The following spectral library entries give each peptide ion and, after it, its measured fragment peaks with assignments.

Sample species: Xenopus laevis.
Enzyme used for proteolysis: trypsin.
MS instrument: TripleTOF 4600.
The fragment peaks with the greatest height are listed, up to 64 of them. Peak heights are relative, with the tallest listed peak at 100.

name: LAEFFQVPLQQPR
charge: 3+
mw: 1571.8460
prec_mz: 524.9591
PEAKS
mz 201.085 intens 2
mz 211.146 intens 2
mz 242.150 intens 1
mz 249.125 intens 1
mz 257.127 intens 1
mz 267.148 intens 2
mz 272.172 intens 3 (y2)
mz 276.133 intens 3
mz 277.122 intens 2
mz 287.179 intens 1
mz 295.147 intens 1
mz 314.170 intens 4 (b3)
mz 339.205 intens 3 (internal-PLQ)
mz 348.160 intens 3 (internal-AEF)
mz 358.185 intens 1
mz 365.197 intens 1
mz 383.210 intens 1 (y3-NH3)
mz 400.235 intens 3 (y3)
mz 406.180 intens 1
mz 408.229 intens 1
mz 416.222 intens 2
mz 419.255 intens 1 (y7 2+)
mz 423.206 intens 5 (internal-FFQ)
mz 425.200 intens 2
mz 433.245 intens 3 (a4)
mz 443.243 intens 1
mz 461.242 intens 6 (b4)
mz 467.258 intens 4
mz 477.241 intens 1
mz 495.229 intens 2 (internal-AEFF)
mz 507.244 intens 1
mz 509.279 intens 2
mz 511.267 intens 3 (y4-NH3)
mz 528.293 intens 17 (y4)
mz 552.253 intens 1 (internal-EFFQ)
mz 563.296 intens 2
mz 572.279 intens 2
mz 580.322 intens 3
mz 590.302 intens 2 (b5-H2O)
mz 608.312 intens 7 (b5)
mz 623.291 intens 3
mz 625.322 intens 1
mz 625.340 intens 4
mz 634.320 intens 1
mz 641.379 intens 13 (y5)
mz 651.338 intens 2
mz 665.348 intens 1
mz 691.359 intens 2
mz 704.384 intens 1
mz 708.378 intens 2 (a6)
mz 719.348 intens 3 (b6-NH3)
mz 721.391 intens 1 (y6-NH3)
mz 721.407 intens 5
mz 736.370 intens 3 (b6)
mz 736.375 intens 13
mz 738.430 intens 22 (y6)
mz 738.435 intens 100
mz 790.426 intens 1
mz 818.424 intens 1 (b7-NH3)
mz 835.444 intens 4 (b7)
mz 837.504 intens 6 (y7)
mz 965.567 intens 2 (y8)
Confidence: very strong, 99%

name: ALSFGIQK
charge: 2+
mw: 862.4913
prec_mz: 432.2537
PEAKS
mz 254.156 intens 6
mz 257.151 intens 6
mz 258.152 intens 7
mz 274.119 intens 4
mz 275.172 intens 10 (y2)
mz 292.134 intens 7
mz 388.254 intens 10 (y3)
mz 405.217 intens 5 (internal-LSFG)
mz 414.207 intens 5
mz 423.752 intens 4
mz 437.266 intens 3
mz 445.280 intens 7 (y4)
mz 474.254 intens 4
mz 511.267 intens 4
mz 533.278 intens 4
mz 571.328 intens 3 (b6-H2O)
mz 584.317 intens 4
mz 592.347 intens 17 (y5)
mz 611.291 intens 3
mz 644.361 intens 3
mz 661.390 intens 3
mz 672.357 intens 3
mz 679.378 intens 100 (y6)
mz 689.374 intens 4
mz 699.388 intens 3 (b7-H2O)
mz 702.387 intens 4
mz 715.408 intens 3
mz 774.498 intens 3
mz 792.465 intens 4 (y7)
mz 801.421 intens 5
mz 845.461 intens 19
Confidence: very strong, 99%

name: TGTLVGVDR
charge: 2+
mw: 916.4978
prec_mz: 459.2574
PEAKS
mz 215.137 intens 9
mz 242.116 intens 18 (b3-H2O)
mz 245.145 intens 7
mz 260.122 intens 29 (b3)
mz 290.143 intens 13 (y2)
mz 314.171 intens 9
mz 327.198 intens 17
mz 330.171 intens 7
mz 341.203 intens 7
mz 355.195 intens 16 (b4-H2O)
mz 373.210 intens 7 (b4)
mz 389.223 intens 9
mz 426.224 intens 5
mz 428.216 intens 5
mz 429.218 intens 5
mz 446.237 intens 90 (y4)
mz 489.326 intens 5
mz 527.299 intens 5 (y5-H2O)
mz 545.307 intens 100 (y5)
mz 565.330 intens 7
mz 580.293 intens 5
mz 619.286 intens 5
mz 624.228 intens 4
mz 658.391 intens 35 (y6)
mz 668.364 intens 4
mz 691.290 intens 4
mz 703.364 intens 4
mz 718.407 intens 13
mz 741.410 intens 13
mz 759.438 intens 12 (y7)
mz 816.446 intens 11
mz 825.410 intens 5
mz 899.500 intens 27
mz 917.543 intens 26
mz 1257.656 intens 4
Confidence: very strong, 99%

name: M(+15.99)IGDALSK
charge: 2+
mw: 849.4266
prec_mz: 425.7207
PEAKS
mz 216.118 intens 11
mz 233.131 intens 42 (a2)
mz 234.143 intens 24 (y2)
mz 235.139 intens 5
mz 244.095 intens 8 (internal-GDA)
mz 261.127 intens 12 (b2)
mz 278.111 intens 5
mz 296.114 intens 5
mz 347.226 intens 8 (y3)
mz 348.217 intens 5
mz 367.166 intens 14
mz 385.201 intens 7
mz 391.141 intens 7
mz 418.264 intens 15 (y4)
mz 440.220 intens 10
mz 452.258 intens 5
mz 480.257 intens 8
mz 533.298 intens 14 (y5)
mz 553.304 intens 8
mz 572.305 intens 7 (y6-H2O)
mz 585.314 intens 6
mz 589.306 intens 5
mz 590.317 intens 100 (y6)
mz 610.369 intens 5
mz 619.318 intens 4
mz 625.326 intens 7
mz 703.408 intens 22 (y7)
mz 713.387 intens 34
mz 713.390 intens 37
mz 767.403 intens 9
mz 786.442 intens 95
mz 814.398 intens 3
mz 817.381 intens 3
mz 821.386 intens 3
mz 831.368 intens 11
mz 833.408 intens 14
mz 850.435 intens 99 (p)
mz 993.523 intens 9
mz 1144.441 intens 6
mz 1209.659 intens 4
mz 1220.488 intens 4
Confidence: very strong, 99%